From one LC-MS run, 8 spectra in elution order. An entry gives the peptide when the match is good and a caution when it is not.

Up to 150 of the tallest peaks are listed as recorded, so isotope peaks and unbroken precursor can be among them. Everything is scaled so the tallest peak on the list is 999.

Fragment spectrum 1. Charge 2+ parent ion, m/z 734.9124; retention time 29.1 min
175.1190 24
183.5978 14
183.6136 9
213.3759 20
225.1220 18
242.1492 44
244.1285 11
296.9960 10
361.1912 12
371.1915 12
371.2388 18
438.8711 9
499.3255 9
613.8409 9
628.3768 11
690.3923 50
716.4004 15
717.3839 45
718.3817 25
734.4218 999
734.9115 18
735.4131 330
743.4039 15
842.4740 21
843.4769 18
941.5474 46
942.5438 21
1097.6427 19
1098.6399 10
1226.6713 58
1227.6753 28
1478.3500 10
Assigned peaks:
- 175.1190: y1
- 371.2388: y3
- 628.3768: y5
- 743.4039: y6
- 842.4740: y7
- 941.5474: y8
- 1097.6427: y10
- 1226.6713: y11
- 613.8409: y11++
- 242.1492: b2
- 371.1915: b3
- 225.1220: b2-NH3
- 843.4769: y7 isotope
- 942.5438: y8 isotope
- 1098.6399: y10 isotope
- 1227.6753: y11 isotope
Peptide candidates:
- IQEGVVVDEKPVR picked at isotope +1 (99%)
Modified residues: none

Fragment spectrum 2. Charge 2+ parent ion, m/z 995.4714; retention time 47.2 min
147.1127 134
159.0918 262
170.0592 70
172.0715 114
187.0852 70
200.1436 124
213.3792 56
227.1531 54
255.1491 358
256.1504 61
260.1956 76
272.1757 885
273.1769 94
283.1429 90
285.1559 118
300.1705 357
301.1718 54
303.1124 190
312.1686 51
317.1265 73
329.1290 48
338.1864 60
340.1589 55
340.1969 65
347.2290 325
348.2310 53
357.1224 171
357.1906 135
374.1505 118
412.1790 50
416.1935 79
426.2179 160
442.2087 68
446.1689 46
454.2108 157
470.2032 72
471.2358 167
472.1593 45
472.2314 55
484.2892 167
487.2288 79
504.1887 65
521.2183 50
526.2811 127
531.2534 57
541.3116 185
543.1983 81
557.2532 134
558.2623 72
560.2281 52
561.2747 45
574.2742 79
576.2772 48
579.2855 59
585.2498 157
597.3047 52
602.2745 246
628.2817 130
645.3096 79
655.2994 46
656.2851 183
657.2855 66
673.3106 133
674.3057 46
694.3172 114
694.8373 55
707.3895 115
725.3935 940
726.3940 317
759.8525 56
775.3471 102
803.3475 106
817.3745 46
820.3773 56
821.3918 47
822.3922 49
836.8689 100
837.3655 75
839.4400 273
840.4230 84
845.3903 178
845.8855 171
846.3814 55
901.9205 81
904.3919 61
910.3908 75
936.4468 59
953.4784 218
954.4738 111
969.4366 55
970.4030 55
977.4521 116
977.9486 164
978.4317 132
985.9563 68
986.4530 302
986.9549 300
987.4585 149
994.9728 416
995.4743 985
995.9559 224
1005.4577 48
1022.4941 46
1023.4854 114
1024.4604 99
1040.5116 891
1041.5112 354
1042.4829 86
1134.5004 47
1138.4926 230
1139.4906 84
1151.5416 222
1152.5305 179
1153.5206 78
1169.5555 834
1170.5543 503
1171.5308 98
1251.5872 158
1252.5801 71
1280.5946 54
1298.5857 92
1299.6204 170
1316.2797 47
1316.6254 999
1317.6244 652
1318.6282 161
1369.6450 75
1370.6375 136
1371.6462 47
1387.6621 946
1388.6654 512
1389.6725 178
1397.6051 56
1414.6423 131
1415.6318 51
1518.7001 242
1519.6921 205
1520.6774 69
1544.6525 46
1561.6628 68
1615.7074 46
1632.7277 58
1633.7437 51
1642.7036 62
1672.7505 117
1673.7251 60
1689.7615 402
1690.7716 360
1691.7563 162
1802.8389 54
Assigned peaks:
- 147.1127: y1
- 260.1956: y2
- 484.2892: y4
- 541.3116: y5
- 725.3935: y7
- 839.4400: y8
- 953.4784: y9
- 1040.5116: y10
- 1169.5555: y11
- 1316.6254: y12
- 1387.6621: y13
- 1518.7001: y14
- 759.8525: y14++
- 1632.7277: y15
- 1689.7615: y16
- 845.3903: y16++
- 1802.8389: y17
- 901.9205: y17++
- 300.1705: b2
- 357.1906: b3
- 471.2358: b4
- 602.2745: b5
- 673.3106: b6
- 820.3773: b7
- 707.3895: y7-H2O
- 936.4468: y9-NH3
- 1022.4941: y10-H2O
- 1023.4854: y10-NH3
- 1151.5416: y11-H2O
- 1152.5305: y11-NH3
- 576.2772: y11-H2O++
- 1369.6450: y13-H2O
- 1370.6375: y13-NH3
- 1615.7074: y15-NH3
- 1672.7505: y16-NH3
- 836.8689: y16-NH3++
- 454.2108: b4-NH3
- 585.2498: b5-NH3
- 655.2994: b6-H2O
- 656.2851: b6-NH3
- 803.3475: b7-NH3
- 272.1757: a2
- 985.9563: precursor-H2O++
- 986.4530: precursor-NH3++
- 994.9728: precursor++
- 172.0715: int(GN)
- 285.1559: int(LGN)
- 303.1124: int(GNM)
- 317.1265: int(NMA)
- 374.1505: int(GNMA)
- 416.1935: int(LGNM)
- 579.2855: int(PSGH[+15.9949]AL)
- 159.0918: imm. W
- 273.1769: a2 isotope
- 301.1718: b2 isotope
- 657.2855: b6-NH3 isotope
- 726.3940: y7 isotope
- 837.3655: y16-NH3++ isotope
- 845.8855: y16++ isotope
- 846.3814: y16++ 2nd isotope
- 954.4738: y9 isotope
- 986.9549: precursor-NH3++ isotope
- 987.4585: precursor-NH3++ 2nd isotope
- 995.4743: precursor++ isotope
- 1041.5112: y10 isotope
- 1170.5543: y11 isotope
- 1317.6244: y12 isotope
- 1318.6282: y12 2nd isotope
- 1371.6462: y13-NH3 isotope
- 1388.6654: y13 isotope
- 1389.6725: y13 2nd isotope
- 1519.6921: y14 isotope
- 1633.7437: y15 isotope
- 1690.7716: y16 isotope
Peptide candidates:
- WLGNMAFESNNPSGH[+15.9949]ALK picked at isotope +1 (65%)
- another sequence or form (35%)

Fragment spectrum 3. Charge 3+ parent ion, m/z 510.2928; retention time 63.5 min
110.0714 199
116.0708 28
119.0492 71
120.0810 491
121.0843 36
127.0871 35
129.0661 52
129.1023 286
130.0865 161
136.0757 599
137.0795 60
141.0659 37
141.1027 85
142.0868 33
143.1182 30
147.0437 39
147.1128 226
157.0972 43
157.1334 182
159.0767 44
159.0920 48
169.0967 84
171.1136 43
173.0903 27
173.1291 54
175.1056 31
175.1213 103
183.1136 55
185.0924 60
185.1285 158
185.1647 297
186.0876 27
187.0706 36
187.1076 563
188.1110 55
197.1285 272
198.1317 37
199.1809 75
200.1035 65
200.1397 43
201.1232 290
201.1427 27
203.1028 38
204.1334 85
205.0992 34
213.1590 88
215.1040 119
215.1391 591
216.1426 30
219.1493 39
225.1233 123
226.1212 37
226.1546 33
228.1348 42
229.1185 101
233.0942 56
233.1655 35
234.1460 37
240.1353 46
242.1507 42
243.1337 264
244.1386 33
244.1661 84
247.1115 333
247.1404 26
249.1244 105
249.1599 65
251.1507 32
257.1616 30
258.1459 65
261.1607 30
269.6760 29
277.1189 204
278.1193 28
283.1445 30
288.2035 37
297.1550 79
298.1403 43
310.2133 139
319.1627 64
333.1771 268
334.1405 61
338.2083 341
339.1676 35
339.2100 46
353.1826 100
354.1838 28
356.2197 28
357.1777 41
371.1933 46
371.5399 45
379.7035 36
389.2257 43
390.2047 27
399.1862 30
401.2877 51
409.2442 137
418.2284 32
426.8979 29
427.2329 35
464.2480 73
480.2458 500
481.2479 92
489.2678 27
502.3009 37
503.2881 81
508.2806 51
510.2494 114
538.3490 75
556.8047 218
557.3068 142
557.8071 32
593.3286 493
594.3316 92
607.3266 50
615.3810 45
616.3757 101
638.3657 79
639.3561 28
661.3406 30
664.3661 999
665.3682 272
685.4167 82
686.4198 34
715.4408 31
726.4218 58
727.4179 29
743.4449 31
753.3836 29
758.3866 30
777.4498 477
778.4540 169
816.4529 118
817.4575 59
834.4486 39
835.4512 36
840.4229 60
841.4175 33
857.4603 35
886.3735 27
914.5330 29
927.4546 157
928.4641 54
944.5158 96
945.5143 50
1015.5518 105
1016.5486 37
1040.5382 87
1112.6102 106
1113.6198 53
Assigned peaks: no ion series assigned
Peptide candidates: unknown

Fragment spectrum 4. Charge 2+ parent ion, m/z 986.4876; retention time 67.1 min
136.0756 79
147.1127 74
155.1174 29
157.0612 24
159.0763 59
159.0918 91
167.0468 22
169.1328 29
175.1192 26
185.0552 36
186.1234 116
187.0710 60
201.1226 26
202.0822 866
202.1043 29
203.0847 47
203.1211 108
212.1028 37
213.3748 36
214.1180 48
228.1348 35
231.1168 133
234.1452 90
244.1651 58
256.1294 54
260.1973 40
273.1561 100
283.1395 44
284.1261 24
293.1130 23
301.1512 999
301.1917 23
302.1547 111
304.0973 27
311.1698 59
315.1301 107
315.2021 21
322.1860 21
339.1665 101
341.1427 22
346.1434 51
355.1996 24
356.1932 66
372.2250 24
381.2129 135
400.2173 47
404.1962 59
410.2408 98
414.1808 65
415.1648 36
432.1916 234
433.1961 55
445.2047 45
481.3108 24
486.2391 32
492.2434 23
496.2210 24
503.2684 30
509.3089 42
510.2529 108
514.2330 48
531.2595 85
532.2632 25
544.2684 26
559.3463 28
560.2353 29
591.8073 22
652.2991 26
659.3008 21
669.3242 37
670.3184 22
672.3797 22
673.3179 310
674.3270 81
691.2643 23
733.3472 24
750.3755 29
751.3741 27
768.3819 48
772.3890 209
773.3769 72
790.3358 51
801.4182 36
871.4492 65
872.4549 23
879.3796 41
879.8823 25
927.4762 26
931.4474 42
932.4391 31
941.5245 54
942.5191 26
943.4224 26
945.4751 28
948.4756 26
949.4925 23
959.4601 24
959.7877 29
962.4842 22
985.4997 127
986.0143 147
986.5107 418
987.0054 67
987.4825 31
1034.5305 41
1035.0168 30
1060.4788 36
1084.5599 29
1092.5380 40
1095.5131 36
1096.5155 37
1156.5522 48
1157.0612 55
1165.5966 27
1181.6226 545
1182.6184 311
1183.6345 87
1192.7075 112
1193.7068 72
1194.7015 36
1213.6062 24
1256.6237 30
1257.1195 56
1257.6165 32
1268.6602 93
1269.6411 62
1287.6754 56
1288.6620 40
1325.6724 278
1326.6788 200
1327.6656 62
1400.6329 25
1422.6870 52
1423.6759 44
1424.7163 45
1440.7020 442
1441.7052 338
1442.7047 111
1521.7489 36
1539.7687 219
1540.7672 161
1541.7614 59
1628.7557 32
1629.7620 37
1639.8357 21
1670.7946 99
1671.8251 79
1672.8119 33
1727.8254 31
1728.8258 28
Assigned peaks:
- 147.1127: y1
- 234.1452: y2
- 381.2129: y3
- 510.2529: y4
- 673.3179: y5
- 772.3890: y6
- 871.4492: y7
- 1084.5599: y9
- 1181.6226: y10
- 1268.6602: y11
- 1325.6724: y12
- 1440.7020: y13
- 1539.7687: y14
- 1670.7946: y15
- 202.0822: b2
- 301.1512: b3
- 432.1916: b4
- 531.2595: b5
- 790.3358: b8
- 492.2434: y4-H2O
- 1422.6870: y13-H2O
- 1521.7489: y14-H2O
- 185.0552: b2-NH3
- 283.1395: b3-H2O
- 284.1261: b3-NH3
- 414.1808: b4-H2O
- 415.1648: b4-NH3
- 514.2330: b5-NH3
- 273.1561: a3
- 404.1962: a4
- 503.2684: a5
- 186.1234: int(NV-CO)
- 203.1211: int(VM-CO)
- 214.1180: int(NV)
- 231.1168: int(VM)
- 293.1130: int(YE)
- 311.1698: int(PVN)
- 346.1434: int(MVD)
- 410.2408: int(PVNV)
- 509.3089: int(PVNVV)
- 136.0756: imm. Y
- 203.0847: b2 isotope
- 302.1547: b3 isotope
- 433.1961: b4 isotope
- 532.2632: b5 isotope
- 674.3270: y5 isotope
- 872.4549: y7 isotope
- 1182.6184: y10 isotope
- 1326.6788: y12 isotope
- 1441.7052: y13 isotope
- 1442.7047: y13 2nd isotope
- 1540.7672: y14 isotope
- 1541.7614: y14 2nd isotope
Peptide candidates:
- SNVMVDGSPVNVVYEFSK picked at isotope +1 (99%)
Modified residues: none

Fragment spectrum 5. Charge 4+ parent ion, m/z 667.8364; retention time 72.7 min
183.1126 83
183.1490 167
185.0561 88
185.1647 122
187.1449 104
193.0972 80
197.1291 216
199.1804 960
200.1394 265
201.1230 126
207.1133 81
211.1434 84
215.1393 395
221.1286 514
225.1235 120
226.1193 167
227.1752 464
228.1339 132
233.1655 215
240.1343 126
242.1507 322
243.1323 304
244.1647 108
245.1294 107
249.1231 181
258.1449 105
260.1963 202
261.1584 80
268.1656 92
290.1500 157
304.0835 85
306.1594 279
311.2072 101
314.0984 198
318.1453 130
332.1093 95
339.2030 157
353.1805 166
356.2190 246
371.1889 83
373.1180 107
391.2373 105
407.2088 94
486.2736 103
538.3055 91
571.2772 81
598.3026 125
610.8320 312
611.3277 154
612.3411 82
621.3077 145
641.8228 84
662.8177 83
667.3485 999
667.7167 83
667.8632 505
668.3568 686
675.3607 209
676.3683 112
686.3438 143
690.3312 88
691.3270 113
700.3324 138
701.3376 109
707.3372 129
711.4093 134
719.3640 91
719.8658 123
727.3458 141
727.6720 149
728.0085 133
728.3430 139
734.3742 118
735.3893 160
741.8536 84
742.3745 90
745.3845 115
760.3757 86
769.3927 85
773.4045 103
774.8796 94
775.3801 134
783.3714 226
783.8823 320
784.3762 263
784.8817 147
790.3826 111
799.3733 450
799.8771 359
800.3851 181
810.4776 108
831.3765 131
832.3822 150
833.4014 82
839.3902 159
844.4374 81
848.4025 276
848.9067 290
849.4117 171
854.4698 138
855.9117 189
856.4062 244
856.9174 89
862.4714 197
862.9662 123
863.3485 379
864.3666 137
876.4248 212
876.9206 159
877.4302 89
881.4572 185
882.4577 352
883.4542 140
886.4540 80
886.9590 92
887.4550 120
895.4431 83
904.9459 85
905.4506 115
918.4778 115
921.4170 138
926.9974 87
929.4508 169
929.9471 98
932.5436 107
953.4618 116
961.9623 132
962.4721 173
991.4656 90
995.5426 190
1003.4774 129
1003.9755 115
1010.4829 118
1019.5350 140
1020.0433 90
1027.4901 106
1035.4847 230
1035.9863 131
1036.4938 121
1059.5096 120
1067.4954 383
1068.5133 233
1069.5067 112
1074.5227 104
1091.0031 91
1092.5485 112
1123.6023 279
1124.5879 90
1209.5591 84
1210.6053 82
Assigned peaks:
- 260.1963: y2
- 391.2373: y3
- 538.3055: y4
- 675.3607: y5
- 790.3826: y6
- 953.4618: y7
- 1010.4829: y8
- 1067.4954: y9
- 598.3026: y10++
- 662.8177: y11++
- 719.3640: y12++
- 783.8823: y13++
- 848.4025: y14++
- 904.9459: y15++
- 961.9623: y16++
- 1035.4847: y17++
- 227.1752: b2
- 356.2190: b3
- 774.8796: y13-H2O++
- 775.3801: y13-NH3++
- 839.3902: y14-H2O++
- 1091.0031: y18-NH3++
- 199.1804: a2
- 353.1805: int(ELQ-H2O)
- 371.1889: int(ELQ)
- 676.3683: y5 isotope
- 719.8658: y12++ isotope
- 848.9067: y14++ isotope
- 849.4117: y14++ 2nd isotope
- 905.4506: y15++ isotope
- 962.4721: y16++ isotope
- 1035.9863: y17++ isotope
- 1036.4938: y17++ 2nd isotope
Peptide candidates:
- ILELQM[+15.9949]NLEEIEKGGYDHFMLK picked at isotope +2 (95%)
Modified residues: oxidation on M6

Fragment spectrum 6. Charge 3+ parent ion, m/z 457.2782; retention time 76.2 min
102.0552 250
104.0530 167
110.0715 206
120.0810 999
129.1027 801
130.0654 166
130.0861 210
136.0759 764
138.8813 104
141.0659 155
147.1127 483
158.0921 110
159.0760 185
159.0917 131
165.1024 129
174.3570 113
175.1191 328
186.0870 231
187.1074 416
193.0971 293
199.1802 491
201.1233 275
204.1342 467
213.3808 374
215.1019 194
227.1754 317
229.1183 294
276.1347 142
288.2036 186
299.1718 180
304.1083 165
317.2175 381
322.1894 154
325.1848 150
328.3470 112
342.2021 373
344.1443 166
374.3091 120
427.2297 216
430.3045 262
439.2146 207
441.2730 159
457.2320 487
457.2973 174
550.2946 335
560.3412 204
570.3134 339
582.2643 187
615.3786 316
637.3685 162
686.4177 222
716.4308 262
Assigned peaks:
- 147.1127: y1
- 204.1342: y2
- 317.2175: y3
- 430.3045: y4
- 615.3786: y6
- 686.4177: y7
- 227.1754: b2
- 342.2021: b3
- 441.2730: b4
- 570.3134: b5
- 129.1027: y1-H2O
- 130.0861: y1-NH3
- 187.1074: y2-NH3
- 199.1802: a2
- 299.1718: int(IAN)
- 344.1443: int(DVE)
- 457.2320: int(IDVE)
- 102.0552: imm. E
Peptide candidates:
- LIDVEIANAILGK picked at isotope +1 (99%)
Modified residues: none

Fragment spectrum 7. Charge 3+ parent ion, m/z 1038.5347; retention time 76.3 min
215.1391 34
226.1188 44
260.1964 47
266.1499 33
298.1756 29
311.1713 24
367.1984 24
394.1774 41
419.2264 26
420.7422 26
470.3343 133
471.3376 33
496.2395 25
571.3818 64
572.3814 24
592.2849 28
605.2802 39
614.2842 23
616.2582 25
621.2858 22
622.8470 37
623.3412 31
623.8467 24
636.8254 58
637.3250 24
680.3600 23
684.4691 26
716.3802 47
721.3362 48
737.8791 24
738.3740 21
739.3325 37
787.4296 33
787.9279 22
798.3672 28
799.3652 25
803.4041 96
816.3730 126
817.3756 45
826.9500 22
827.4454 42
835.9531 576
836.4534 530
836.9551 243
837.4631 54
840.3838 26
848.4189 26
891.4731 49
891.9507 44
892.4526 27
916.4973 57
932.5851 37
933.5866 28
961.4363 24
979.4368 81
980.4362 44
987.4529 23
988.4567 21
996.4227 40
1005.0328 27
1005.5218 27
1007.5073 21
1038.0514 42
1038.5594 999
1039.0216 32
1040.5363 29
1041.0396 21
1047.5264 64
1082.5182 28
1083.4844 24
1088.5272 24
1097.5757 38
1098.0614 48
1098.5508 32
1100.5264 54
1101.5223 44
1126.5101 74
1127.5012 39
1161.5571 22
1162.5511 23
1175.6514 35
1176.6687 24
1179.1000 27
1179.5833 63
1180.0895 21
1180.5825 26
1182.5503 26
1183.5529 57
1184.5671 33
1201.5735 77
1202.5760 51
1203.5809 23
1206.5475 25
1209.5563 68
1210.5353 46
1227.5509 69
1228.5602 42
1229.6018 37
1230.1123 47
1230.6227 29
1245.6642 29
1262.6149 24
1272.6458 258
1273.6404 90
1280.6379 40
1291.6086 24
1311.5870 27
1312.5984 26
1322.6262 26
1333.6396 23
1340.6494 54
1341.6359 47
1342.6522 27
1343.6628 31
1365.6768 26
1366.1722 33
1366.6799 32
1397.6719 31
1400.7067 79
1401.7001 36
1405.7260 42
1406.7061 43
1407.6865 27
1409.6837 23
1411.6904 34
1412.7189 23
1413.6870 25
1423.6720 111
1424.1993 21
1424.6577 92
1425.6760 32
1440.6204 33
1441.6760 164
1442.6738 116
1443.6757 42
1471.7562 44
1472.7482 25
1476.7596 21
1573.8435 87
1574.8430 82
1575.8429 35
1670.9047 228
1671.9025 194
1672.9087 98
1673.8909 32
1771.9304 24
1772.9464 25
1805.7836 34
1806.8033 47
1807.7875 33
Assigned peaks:
- 260.1964: y2
- 470.3343: y4
- 571.3818: y5
- 684.4691: y6
- 932.5851: y8
- 1175.6514: y10
- 1573.8435: y14
- 787.4296: y14++
- 1670.9047: y15
- 835.9531: y15++
- 1771.9304: y16
- 616.2582: b5
- 816.3730: b7
- 979.4368: b8
- 1126.5101: b9
- 1227.5509: b10
- 614.2842: b10++
- 1340.6494: b11
- 1441.6760: b12
- 721.3362: b12++
- 826.9500: y15-H2O++
- 827.4454: y15-NH3++
- 226.1188: b2-H2O
- 798.3672: b7-H2O
- 961.4363: b8-H2O
- 1209.5563: b10-H2O
- 1210.5353: b10-NH3
- 605.2802: b10-H2O++
- 1322.6262: b11-H2O
- 1423.6720: b12-H2O
- 1424.6577: b12-NH3
- 1413.6870: a12
- 215.1391: int(TL)
- 266.1499: int(PPA)
- 367.1984: int(TPPA)
- 496.2395: int(PPATE)
- 471.3376: y4 isotope
- 572.3814: y5 isotope
- 787.9279: y14++ isotope
- 799.3652: b7-H2O isotope
- 817.3756: b7 isotope
- 836.4534: y15++ isotope
- 836.9551: y15++ 2nd isotope
- 837.4631: y15++ 3rd isotope
- 933.5866: y8 isotope
- 980.4362: b8 isotope
- 1228.5602: b10 isotope
- 1442.6738: b12 isotope
- 1443.6757: b12 2nd isotope
- 1574.8430: y14 isotope
- 1575.8429: y14 2nd isotope
- 1671.9025: y15 isotope
- 1672.9087: y15 2nd isotope
- 1772.9464: y16 isotope
Peptide candidates:
- KDDEQTVYFTLTPPATENETFITPILK picked at isotope +2 (99%)
Modified residues: none

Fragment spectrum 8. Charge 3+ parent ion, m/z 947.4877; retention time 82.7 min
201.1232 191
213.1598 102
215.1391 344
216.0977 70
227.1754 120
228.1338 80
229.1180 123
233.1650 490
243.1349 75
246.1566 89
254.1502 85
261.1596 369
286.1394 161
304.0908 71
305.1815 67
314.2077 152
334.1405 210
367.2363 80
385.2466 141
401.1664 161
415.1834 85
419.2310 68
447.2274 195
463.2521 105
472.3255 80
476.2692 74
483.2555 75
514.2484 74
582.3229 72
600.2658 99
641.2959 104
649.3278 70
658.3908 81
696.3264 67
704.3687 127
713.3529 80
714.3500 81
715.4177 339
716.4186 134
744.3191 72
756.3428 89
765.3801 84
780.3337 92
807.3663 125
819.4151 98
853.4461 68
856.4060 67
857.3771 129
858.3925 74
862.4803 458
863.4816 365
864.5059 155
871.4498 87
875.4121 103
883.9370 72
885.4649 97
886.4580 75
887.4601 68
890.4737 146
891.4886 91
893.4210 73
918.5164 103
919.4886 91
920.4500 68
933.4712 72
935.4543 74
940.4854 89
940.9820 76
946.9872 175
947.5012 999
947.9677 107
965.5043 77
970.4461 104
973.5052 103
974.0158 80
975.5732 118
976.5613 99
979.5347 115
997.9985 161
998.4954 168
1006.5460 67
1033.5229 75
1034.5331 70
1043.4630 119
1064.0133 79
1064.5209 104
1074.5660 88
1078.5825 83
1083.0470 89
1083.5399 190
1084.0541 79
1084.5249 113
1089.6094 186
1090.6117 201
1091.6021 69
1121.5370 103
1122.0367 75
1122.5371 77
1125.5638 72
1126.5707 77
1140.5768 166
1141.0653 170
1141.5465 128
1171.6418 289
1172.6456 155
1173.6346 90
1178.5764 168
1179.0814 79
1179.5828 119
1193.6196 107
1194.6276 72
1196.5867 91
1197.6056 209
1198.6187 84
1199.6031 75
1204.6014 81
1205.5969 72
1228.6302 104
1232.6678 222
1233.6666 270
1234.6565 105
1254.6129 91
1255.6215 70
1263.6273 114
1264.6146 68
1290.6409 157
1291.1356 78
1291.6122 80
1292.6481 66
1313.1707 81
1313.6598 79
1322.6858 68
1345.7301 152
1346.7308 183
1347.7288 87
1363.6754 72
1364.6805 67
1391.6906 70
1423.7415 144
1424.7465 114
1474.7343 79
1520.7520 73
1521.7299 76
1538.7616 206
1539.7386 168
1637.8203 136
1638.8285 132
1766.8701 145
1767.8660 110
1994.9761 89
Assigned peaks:
- 476.2692: y4
- 864.5059: y7
- 979.5347: y8
- 1193.6196: y10
- 1322.6858: y11
- 1423.7415: y12
- 1538.7616: y13
- 1637.8203: y14
- 819.4151: y14++
- 1766.8701: y15
- 883.9370: y15++
- 940.4854: y16++
- 1994.9761: y17
- 997.9985: y17++
- 1083.0470: y19++
- 1140.5768: y20++
- 1254.6129: y22++
- 1363.6754: y24++
- 261.1596: b2
- 447.2274: b4
- 1520.7520: y13-H2O
- 1521.7299: y13-NH3
- 875.4121: y15-NH3++
- 714.3500: b7-H2O
- 233.1650: a2
- 419.2310: a4
- 286.1394: int(IDG)
- 334.1405: int(FAD)
- 401.1664: int(DIDG)
- 415.1834: int(ADID)
- 940.9820: y16++ isotope
- 998.4954: y17++ isotope
- 1083.5399: y19++ isotope
- 1194.6276: y10 isotope
- 1424.7465: y12 isotope
- 1638.8285: y14 isotope
- 1767.8660: y15 isotope
Peptide candidates:
- IFADIDGIDIEVDTEDVDKFIETVK picked at isotope +1 (90%)
Modified residues: none

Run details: The material is from Maribacter sp. MAR_2009_72. The sample: strain: MAR_2009_72 (DSM 29384); material: cells; medium: HaHa_100V with 0.3 g/L casamino acids; treatment: galactose; dose: 2 g/L; time: harvest at OD600 0.25. Proteins were proteolysed with trypsin. Acquisition: HCD on Q Exactive HF.